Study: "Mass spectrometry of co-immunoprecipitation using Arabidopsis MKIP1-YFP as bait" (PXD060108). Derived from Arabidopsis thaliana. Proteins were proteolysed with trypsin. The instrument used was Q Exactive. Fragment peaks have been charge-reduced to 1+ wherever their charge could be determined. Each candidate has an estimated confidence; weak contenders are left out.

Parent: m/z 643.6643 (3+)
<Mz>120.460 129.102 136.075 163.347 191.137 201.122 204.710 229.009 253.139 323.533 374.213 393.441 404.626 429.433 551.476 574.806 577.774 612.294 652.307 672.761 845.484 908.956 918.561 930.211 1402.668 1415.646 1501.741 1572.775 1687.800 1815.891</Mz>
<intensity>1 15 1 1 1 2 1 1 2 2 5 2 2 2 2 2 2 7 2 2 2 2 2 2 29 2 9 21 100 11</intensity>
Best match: IKDAVVTVPAYFNDAQR plus a sodium ion in place of a proton (+21.982 Da), site not determined [40%]
Neutral mass: 1927.971 Da
Ions assigned:
* 136.075 = imm(Y)
* 201.122 = internal VT
* 374.213 = y3
* 652.307 = y11(2+)
* 1402.668 = y12
* 1501.741 = y13
* 1572.775 = y14
* 1687.800 = y15
* 1815.891 = y16